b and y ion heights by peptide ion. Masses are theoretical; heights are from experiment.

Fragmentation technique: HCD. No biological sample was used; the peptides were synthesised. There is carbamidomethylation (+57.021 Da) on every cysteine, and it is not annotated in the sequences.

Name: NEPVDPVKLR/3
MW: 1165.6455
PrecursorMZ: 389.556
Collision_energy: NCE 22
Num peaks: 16
175.119 1 y1
208.653 1 y3++
244.093 11 b2
288.203 1 y2
306.713 19 y5++
341.146 1 b3
364.227 8 y6++
413.761 12 y7++
416.298 3 y3
462.287 100 y8++
515.366 1 y4
526.809 1 y9++
555.241 1 b5
612.419 9 y5
727.446 8 y6
826.515 1 y7

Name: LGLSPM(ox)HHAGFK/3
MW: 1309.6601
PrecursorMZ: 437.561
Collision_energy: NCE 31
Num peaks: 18
147.113 16 y1
171.113 35 b2
280.153 1 y5++
284.197 4 b3
294.181 5 y2
348.682 6 y6++
351.203 12 y3
371.229 1 b4
470.727 100 y8++
509.250 1 b10++
514.243 57 y9++
559.299 20 y5
570.785 7 y10++
599.295 39 y11++
696.358 26 y6
843.393 7 y7
940.446 21 y8
1027.478 5 y9

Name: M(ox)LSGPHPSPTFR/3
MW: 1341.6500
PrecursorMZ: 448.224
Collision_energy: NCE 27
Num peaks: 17
175.119 6 y1
260.648 6 y4++
261.127 10 b2
322.187 1 y2
348.159 4 b3
352.690 30 y6++
421.219 13 y7++
423.235 2 y3
469.746 6 y8++
498.257 18 y9++
520.288 30 y4
541.773 100 y10++
598.315 27 y11++
607.320 13 y5
639.292 2 b6
704.373 47 y6
841.432 2 y7

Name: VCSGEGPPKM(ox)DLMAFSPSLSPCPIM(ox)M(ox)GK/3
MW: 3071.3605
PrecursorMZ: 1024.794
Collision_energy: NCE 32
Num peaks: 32
147.113 6 y1
204.134 10 y2
260.106 29 b2
306.148 8 y5++
347.138 8 b3
351.170 14 y3
354.675 4 y6++
434.690 4 y7++
483.216 24 y8++
498.205 24 y4
526.732 10 y9++
533.202 10 b5
587.747 8 b11++
590.224 10 b6
675.317 24 y12++
708.342 70 y6
709.809 12 b13++
745.328 7 b14++
862.378 5 b16++
868.373 11 y7
965.425 100 y8
1052.457 42 y9
1054.479 10 b20++
1165.541 10 y10
1174.487 10 b11
1252.573 12 y11
1349.626 39 y12
1418.611 7 b13
1436.658 11 y13
1489.648 8 b14
1636.717 7 b15
1723.749 6 b16

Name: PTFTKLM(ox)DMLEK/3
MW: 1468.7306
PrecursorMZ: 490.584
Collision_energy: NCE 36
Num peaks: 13
147.113 100 y1
199.108 32 b2
276.155 30 y2
475.736 20 b8++
512.264 10 y8++
520.280 32 y4
562.788 21 y9++
575.319 5 b5
635.307 20 y5
636.322 7 y10++
782.342 17 y6
895.426 33 y7
1124.569 10 y9

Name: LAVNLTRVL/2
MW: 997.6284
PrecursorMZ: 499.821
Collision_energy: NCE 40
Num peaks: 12
132.102 3 y1
185.128 53 b2
231.170 3 y2
284.197 3 b3
387.271 9 y3
398.240 3 b4
488.319 43 y4
601.403 42 y5
715.446 100 y6
768.473 3 b7
814.515 57 y7
885.552 32 y8

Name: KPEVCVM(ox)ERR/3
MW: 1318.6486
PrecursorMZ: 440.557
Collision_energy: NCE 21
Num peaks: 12
166.114 10 y2++
175.119 2 y1
226.155 3 b2
331.220 1 y2
355.198 1 b3
433.702 1 y6++
454.266 1 b4
483.236 3 y7++
547.758 13 y8++
573.276 1 b9++
596.284 100 y9++
989.443 2 b8

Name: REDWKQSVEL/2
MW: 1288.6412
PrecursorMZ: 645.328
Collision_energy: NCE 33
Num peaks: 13
132.102 18 y1
261.145 14 y2
401.178 100 b3
422.209 18 b6++
465.725 36 b7++
515.259 21 b8++
579.781 28 b9++
587.257 69 b4
715.352 69 b5
843.411 45 b6
889.478 6 y7
930.443 17 b7
1029.511 27 b8

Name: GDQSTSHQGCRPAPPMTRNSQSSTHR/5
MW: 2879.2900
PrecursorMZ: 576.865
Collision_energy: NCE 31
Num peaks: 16
173.056 53 b2
175.119 26 y1
312.178 14 y2
413.226 31 y3
500.244 49 y13+++
500.258 49 y4
587.290 83 y5
652.810 32 y11++
680.659 51 y18+++
691.797 100 b13++
701.336 85 y12++
723.345 45 y19+++
749.863 28 y13++
765.343 15 b21+++
769.031 27 y20+++
798.042 29 y21+++

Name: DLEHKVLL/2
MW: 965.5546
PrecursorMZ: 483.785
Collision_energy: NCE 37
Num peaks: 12
132.102 94 y1
229.118 55 b2
245.186 45 y2
305.208 13 y5++
361.695 13 b6++
472.349 30 y4
495.220 55 b4
609.408 35 y5
623.315 100 b5
722.383 83 b6
738.451 16 y6
835.467 12 b7

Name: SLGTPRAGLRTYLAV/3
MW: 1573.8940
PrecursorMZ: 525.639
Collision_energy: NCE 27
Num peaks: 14
118.086 7 y1
189.123 4 y2
201.123 8 b2
258.145 1 b3
359.193 1 b4
427.248 1 b9++
608.862 5 y11++
637.354 3 b12++
659.385 3 y12++
687.896 100 y13++
693.896 15 b13++
729.415 27 b14++
744.438 3 y14++
963.562 1 y9

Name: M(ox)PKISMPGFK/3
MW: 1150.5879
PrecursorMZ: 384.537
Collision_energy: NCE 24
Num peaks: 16
147.113 9 y1
224.631 54 y4++
287.157 3 b5++
294.181 10 y2
351.203 18 y3
352.677 4 b6++
373.190 3 b3
448.255 100 y4
454.257 1 y8++
486.274 3 b4
502.784 5 y9++
573.307 18 b5
579.296 3 y5
666.328 1 y6
704.347 6 b6
779.412 1 y7